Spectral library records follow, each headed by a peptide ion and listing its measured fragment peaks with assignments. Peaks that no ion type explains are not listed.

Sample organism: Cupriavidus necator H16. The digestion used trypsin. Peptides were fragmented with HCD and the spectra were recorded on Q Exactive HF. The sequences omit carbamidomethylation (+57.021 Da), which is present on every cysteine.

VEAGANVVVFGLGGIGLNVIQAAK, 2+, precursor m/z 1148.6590
```text
1655.986(5419) y17
1556.917(7035) y16
1457.849(9999) y15
1310.781(8949) y14
1253.763(2127) y13
1140.675(8783) y12
1083.654(2942) y11
1026.632(1033) y10
913.547(5678) y9
839.463(1759) b9
822.438(945) b9-17
743.442(2273) y7
740.394(3784) b8
723.367(2751) b8-17
641.326(6303) b7
624.298(3557) b7-17
623.314(1539) b7-18
613.331(1191) a7
542.257(3174) b6
530.330(2473) y5
525.230(2920) b6-17
524.246(2103) b6-18
417.246(2502) y4
400.218(1186) y4-17
342.177(1268) GANV internal
313.187(1267) NVV internal
289.187(1455) y3
229.119(871) b2
```
Estimated confidence: secure, 99%

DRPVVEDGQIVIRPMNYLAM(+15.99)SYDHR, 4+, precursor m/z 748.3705
```text
1084.070(2551) b19^2+
1048.552(2793) b18^2+
996.474(5068) b9
992.010(9999) b17^2+
941.459(3300) y15^2+
910.477(8686) b16^2+
895.371(6230) y7
853.458(4133) b15^2+
831.374(3296) y7-64
824.335(3769) y6
811.395(2362) b7
760.336(2015) y6-64
677.299(4577) y5
590.268(1789) y4
567.325(1922) b5
448.190(1749) y7^2+
416.189(5151) y7-64^2+
312.178(6987) y2
226.118(2445) b4-17^2+
```
Estimated confidence: secure, 99%

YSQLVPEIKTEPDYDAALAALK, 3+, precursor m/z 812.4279
```text
1505.783(956) y14
1377.690(3169) y13
1276.642(1606) y12
1147.599(6064) y11
1029.061(608) y19^2+
972.521(2007) y18^2+
935.522(906) y9
922.986(9999) y17^2+
914.481(704) y17-17^2+
913.984(563) y17-18^2+
809.938(1361) y15^2+
753.396(1633) y14^2+
698.372(2331) PEIKTE internal
657.430(863) y7
591.314(1399) b5
574.302(755) y11^2+
569.329(699) PEIKT internal
563.320(806) a5
492.245(3073) b4
468.282(1346) PEIK internal
464.250(920) a4
428.250(1027) SQLV internal
402.271(705) y4
379.161(3174) b3
361.151(1825) b3-18
341.219(599) QLV internal
340.187(1976) PEI internal
331.234(597) y3
329.182(1593) SQL internal
260.197(660) y2
251.103(618) b2
242.186(1070) y2-18
242.150(996) QL internal
227.103(2491) PE internal
223.108(716) a2
216.098(1071) SQ internal
```
Estimated confidence: secure, 99%